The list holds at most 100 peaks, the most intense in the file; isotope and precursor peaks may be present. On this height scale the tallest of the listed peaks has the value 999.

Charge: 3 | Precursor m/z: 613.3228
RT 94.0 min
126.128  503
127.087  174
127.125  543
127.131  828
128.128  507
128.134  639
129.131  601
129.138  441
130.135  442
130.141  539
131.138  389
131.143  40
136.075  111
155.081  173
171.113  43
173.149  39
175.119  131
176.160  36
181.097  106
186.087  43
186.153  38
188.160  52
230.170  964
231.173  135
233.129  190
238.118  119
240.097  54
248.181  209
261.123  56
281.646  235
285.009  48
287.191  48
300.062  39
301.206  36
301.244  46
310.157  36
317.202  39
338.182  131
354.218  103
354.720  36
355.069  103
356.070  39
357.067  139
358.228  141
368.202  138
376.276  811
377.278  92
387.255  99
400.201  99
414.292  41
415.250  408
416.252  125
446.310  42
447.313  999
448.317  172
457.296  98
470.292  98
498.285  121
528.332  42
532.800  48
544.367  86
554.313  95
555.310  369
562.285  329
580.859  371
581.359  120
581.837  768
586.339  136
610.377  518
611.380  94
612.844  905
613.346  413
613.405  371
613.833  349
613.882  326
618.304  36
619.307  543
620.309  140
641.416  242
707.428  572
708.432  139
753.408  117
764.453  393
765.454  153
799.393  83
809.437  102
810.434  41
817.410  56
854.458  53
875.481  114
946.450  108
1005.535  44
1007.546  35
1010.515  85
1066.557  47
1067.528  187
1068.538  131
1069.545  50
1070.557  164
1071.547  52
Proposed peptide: (tmt)-GQM(ox)GPTEQGPYAK(tmt) (prob. 99%)
Modified residues: a TMT 6/10/11-plex tag on the N-terminus, oxidation on M3 and a TMT 6/10/11-plex tag on K13
Elemental formula: C74[13C]8H130N18[15N]2O25S
Monoisotopic mass: 1836.9446 Da
Error: +1.1 ppm
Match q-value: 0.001
Source protein: Chloride channel CLIC-like protein 1 (CLCC1, Q96S66)
Species: Homo sapiens
Labelled peaks:
| m/z | ion |
|---|---|
| 447.313 | y2 |
| 230.170 | cleaved tag |
| 127.131 | reporter |
| 376.276 | y1 |
| 128.134 | reporter |
| 129.131 | reporter |
| 707.428 | y4 |
| 127.125 | reporter |
| 619.307 | b4 |
| 130.141 | reporter |
| 610.377 | y3 |
| 128.128 | reporter |
| 126.128 | reporter |
| 130.135 | reporter |
| 129.138 | reporter |
| 415.250 | b2 |
| 764.453 | y5 |
| 131.138 | reporter |
| 555.310 | b4-64 |
| 562.285 | b3 |
| 233.129 | int. PY-28 |
| 1067.528 | b9-64 |
| 127.087 | int. GP-28 |
| 155.081 | int. GP |
| 448.317 | y2 isotope |
| 765.454 | y5 isotope |
| 620.309 | b4 isotope |
| 708.432 | y4 isotope |
| 231.173 | cleaved tag isotope |
| 1068.538 | b9-64 isotope |
| 416.252 | b2 isotope |
| 498.285 | b3-64 |
| 753.408 | b6-64 |
| 875.481 | y6-17 |
| 136.075 | imm. Y |
| 946.450 | b7 |
| 354.218 | y4^2+ |
| 387.255 | a2 |
| 611.380 | y3 isotope |
| 377.278 | y1 isotope |
| 1010.515 | b8-64 |
| 799.393 | b6-18 |
| 817.410 | b6 |
| 261.123 | int. PY |
| 1069.545 | b9-64 2nd isotope |
| 287.191 | b1 |
| 186.087 | int. QG |
| 131.143 | reporter |
| 354.720 | y4^2+ isotope |

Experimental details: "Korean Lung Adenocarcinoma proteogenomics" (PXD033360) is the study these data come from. The sample was obtained from Homo sapiens. Recorded for this sample: material: lung tissue; clinical group: never-smoker lung adenocarcinoma without EGFR or ALK alteration; extract: tryptic peptides, high-pH reversed-phase fraction, global proteome; fraction: 10. The peptides come from proteins digested with trypsin. Precursors were fragmented using HCD; instrument: Q Exactive.